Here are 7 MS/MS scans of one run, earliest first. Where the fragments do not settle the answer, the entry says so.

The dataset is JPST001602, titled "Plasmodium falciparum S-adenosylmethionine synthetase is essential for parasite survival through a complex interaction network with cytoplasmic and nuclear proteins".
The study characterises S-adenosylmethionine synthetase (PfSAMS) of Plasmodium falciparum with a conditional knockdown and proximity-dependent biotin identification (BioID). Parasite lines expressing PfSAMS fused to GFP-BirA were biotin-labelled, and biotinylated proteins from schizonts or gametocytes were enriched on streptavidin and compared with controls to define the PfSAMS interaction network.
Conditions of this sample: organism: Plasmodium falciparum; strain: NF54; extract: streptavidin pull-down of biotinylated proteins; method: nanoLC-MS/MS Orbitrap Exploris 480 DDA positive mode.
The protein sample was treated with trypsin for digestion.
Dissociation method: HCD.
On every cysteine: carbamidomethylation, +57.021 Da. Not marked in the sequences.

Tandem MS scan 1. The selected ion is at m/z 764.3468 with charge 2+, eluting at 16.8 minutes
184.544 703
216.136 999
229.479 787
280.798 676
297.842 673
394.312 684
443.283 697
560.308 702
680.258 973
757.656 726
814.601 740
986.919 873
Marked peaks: 560.308 [y5]; 216.136 [b2]
Best hit: SKDEEYTDGLNEK 0.60 / something unlisted 0.40

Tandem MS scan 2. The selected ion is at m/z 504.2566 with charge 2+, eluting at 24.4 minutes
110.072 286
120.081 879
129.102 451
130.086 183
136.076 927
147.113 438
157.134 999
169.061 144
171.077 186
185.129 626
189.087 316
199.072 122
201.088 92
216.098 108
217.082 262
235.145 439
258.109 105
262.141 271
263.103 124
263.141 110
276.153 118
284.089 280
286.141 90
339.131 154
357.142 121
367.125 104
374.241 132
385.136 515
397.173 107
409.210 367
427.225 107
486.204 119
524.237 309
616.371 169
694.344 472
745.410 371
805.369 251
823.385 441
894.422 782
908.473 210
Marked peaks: 147.113 [y1]; 262.141 [y2]; 409.210 [y3]; 524.237 [y4]; 694.344 [y6]; 823.385 [y7]; 894.422 [y8]; 185.129 [b2]; 129.102 [y1-H2O]; 130.086 [y1-NH3]; 805.369 [y7-H2O]; 157.134 [a2]; 201.088 [internal-AE]; 258.109 [internal-AEG]; 263.103 [internal-DF]; 286.141 [internal-GID]; 120.081 [imm F]
Best hit: IAEGIDFDK 0.99
Cleavages seen: 7 of 8 | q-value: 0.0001

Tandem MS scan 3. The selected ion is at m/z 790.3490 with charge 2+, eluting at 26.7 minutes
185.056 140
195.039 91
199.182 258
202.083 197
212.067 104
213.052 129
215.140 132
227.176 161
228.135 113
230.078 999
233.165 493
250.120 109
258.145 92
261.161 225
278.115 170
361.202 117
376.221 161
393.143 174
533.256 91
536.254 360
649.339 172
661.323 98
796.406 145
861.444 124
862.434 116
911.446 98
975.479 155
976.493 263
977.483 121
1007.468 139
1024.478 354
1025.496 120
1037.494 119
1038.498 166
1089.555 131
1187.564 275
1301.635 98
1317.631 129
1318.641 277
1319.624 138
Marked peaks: 376.221 [y3]; 536.254 [y4]; 649.339 [y5]; 796.406 [y6]; 1024.478 [y8]; 1187.564 [y9]; 230.078 [b2]; 393.143 [b3]; 258.145 [y2-NH3]; 1007.468 [y8-NH3]; 212.067 [b2-H2O]; 213.052 [b2-NH3]; 202.083 [a2]; 233.165 [internal-FI-CO]; 250.120 [internal-NY-CO]; 261.161 [internal-FI]; 278.115 [internal-NY]
Best hit: DNYYNNFICTQK 0.99
Cleavages seen: 7 of 11 | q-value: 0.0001

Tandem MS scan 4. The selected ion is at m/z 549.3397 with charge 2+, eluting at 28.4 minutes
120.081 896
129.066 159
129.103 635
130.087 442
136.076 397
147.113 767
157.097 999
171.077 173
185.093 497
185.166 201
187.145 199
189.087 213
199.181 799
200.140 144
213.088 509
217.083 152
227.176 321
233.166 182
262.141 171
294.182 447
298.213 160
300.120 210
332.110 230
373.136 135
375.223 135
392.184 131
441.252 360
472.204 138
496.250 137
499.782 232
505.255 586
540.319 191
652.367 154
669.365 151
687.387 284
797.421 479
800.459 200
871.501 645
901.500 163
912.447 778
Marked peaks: 147.113 [y1]; 687.387 [y6]; 800.459 [y7]; 871.501 [y8]; 227.176 [b2]; 298.213 [b3]; 129.103 [y1-H2O]; 130.087 [y1-NH3]; 199.181 [a2]
Best hit: LIALNVNNVK 0.90
Cleavages seen: 4 of 9 | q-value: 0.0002
Likely co-fragmented peptide: SPDGAEVFFK/2 at m/z 548.77, with 185.093 [b2]; 294.182 [y2]; 300.120 [b3]; 441.252 [y3]; 540.319 [y4]; 669.365 [y5]; 797.421 [y7]; 912.447 [y8]

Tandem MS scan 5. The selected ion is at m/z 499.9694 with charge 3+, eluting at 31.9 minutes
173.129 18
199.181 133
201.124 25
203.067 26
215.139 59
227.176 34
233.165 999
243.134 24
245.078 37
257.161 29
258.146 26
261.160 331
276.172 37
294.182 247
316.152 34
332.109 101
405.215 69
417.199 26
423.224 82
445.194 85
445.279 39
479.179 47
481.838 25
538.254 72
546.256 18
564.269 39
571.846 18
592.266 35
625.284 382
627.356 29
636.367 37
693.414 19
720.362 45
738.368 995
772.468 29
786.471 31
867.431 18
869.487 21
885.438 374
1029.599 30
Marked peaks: 445.279 [y4]; 786.471 [y7]; 1029.599 [y9]; 571.846 [y10++]; 636.367 [y11++]; 227.176 [b2]; 257.161 [y2-H2O]; 258.146 [y2-NH3]; 627.356 [y11-H2O++]; 199.181 [a2]
Best hit: IIEIDKDLIGIQK 0.90
Cleavages seen: 5 of 12 | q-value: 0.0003
Likely co-fragmented peptide: LFLSDEFK/2 at m/z 499.76, with 261.160 [b2]; 294.182 [y2]; 423.224 [y3]; 538.254 [y4]; 625.284 [y5]; 738.368 [y6]; 885.438 [y7]

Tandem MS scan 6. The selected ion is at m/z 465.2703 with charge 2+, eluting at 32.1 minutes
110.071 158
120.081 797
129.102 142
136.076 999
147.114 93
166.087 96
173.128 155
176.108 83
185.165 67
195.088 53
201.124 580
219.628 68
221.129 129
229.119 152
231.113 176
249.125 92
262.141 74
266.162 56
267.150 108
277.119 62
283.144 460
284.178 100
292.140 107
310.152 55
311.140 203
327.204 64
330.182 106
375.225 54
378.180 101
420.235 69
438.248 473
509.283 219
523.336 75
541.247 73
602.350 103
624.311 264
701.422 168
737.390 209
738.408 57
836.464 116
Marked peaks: 147.114 [y1]; 262.141 [y2]; 375.225 [y3]; 602.350 [y5]; 701.422 [y6]; 229.119 [b2]; 129.102 [y1-H2O]; 201.124 [a2]
Best hit: DLVNILDK 0.99
Cleavages seen: 5 of 7 | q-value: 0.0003
Likely co-fragmented peptide: YFFTVIDAPGHK/3 at m/z 465.58, with 311.140 [b2]; 438.248 [y4]; 509.283 [y5]; 624.311 [y6]; 836.464 [y8]

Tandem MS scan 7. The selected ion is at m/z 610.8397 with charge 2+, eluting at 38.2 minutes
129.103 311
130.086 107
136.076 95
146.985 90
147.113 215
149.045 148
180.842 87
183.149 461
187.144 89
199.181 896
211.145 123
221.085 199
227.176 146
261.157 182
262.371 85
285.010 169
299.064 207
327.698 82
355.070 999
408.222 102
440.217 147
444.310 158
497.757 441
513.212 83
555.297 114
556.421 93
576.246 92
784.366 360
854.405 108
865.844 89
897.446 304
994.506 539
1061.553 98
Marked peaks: 147.113 [y1]; 261.157 [y2]; 408.222 [y3]; 555.297 [y4]; 784.366 [y6]; 897.446 [y7]; 994.506 [y8]; 497.757 [y8++]; 227.176 [b2]; 129.103 [y1-H2O]; 130.086 [y1-NH3]; 440.217 [y7-H2O++]; 199.181 [a2]; 183.149 [internal-IP-CO]; 211.145 [internal-IP]
Best hit: LIPLNDFFNK 0.99
Cleavages seen: 7 of 9 | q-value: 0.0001